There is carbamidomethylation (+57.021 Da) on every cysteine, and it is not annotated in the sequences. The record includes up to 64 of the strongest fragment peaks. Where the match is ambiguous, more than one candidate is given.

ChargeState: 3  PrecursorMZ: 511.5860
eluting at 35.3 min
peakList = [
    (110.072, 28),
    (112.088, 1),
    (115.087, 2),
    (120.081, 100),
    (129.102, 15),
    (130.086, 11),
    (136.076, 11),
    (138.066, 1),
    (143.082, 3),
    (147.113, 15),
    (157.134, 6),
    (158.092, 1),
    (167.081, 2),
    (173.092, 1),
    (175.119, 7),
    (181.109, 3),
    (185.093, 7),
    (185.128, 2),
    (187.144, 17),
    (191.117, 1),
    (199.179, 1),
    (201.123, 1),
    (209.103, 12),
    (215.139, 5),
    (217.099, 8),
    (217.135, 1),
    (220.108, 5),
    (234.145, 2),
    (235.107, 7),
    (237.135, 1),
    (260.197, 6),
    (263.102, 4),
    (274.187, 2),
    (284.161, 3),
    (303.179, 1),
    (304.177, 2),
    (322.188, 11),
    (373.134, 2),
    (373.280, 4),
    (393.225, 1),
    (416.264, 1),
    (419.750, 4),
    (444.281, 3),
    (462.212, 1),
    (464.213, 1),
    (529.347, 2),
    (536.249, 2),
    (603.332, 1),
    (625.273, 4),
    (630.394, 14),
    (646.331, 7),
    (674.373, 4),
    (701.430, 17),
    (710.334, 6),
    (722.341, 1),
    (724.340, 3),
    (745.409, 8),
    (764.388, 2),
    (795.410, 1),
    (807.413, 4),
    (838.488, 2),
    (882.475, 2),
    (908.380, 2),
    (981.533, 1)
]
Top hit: GRTM[Oxidation]YVVPFSM[Oxidation]GR
How sure: high
PTMs: oxidation on M4 and oxidation on M11 | Explained intensity: 35% | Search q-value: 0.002 | Neutral mass: 1531.736 Da
Fragment assignments: Imm-R-NH3 (112.088), Imm-F (120.081), Imm-Y (136.076), b3++ (158.092), y1+ (175.119), b4+ (462.212), b5+ (625.273), y6-CH4SO+ (646.331), y6+ (710.334), b6+ (724.340)

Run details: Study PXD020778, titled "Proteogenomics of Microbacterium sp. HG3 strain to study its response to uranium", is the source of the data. organism=Microbacterium sp. The sample: strain: HG3. Proteins were cut into peptides with trypsin. Note that the instrument was Q Exactive HF.